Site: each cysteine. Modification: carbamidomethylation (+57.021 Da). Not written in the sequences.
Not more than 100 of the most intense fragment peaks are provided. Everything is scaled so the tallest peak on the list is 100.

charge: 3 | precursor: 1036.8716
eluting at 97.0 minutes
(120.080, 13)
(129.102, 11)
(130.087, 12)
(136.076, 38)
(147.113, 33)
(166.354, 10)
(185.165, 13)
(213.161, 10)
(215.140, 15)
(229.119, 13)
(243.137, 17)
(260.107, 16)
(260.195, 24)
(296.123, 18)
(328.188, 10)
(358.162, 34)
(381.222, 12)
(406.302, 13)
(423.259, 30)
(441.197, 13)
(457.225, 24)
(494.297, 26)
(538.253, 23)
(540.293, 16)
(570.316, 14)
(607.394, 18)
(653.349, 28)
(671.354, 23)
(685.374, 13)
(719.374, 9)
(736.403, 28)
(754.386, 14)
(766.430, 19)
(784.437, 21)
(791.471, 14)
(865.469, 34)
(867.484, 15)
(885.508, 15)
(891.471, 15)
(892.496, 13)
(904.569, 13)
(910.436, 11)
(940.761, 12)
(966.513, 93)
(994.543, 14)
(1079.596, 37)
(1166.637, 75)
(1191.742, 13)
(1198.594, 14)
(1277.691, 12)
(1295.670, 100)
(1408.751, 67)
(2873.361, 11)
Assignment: VLDELTLTKADLEMQIESLTEELAYLK
Match confidence: 90%
Modifications: none | Precursor error: -8.7 ppm | Matched intensity: 71% | Backbone bonds with an ion: 17 of 26 | Precursor neutral mass: 3107.593 Da | Order taken from the database: V1-L2, K9-Q15, E21-L23
Fragment matches: 129.102 [y1-H2O+], 130.087 [y1-NH3+], 136.076 [imm(Y)], 147.113 [y1+], 185.165 [a2+], 213.161 [b2+], 215.140 [internal-LT], 229.119 [internal-LD], 260.107 [internal-MQ], 260.195 [y2+], 328.188 [b3+], 358.162 [internal-LDE], 423.259 [y3+], 457.225 [b4+], 494.297 [y4+], 540.293 [y9++], 570.316 [b5+], 653.349 [b6-H2O+], 671.354 [b6+], 766.430 [b7-H2O+], 784.437 [b7+], 865.469 [y7+], 867.484 [b8-H2O+], 885.508 [b8+], 966.513 [y8+], 1079.596 [y9+], 1166.637 [y10+], 1295.670 [y11+], 1408.751 [y12+]

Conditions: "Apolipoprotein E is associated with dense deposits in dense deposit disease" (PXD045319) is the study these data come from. The sample was sourced from Homo sapiens. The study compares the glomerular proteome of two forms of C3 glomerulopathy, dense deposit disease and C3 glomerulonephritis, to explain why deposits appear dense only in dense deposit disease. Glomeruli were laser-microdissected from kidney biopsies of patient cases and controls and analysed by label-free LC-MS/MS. The sample: material: laser-microdissected glomeruli (FFPE kidney biopsy). Digestion: trypsin.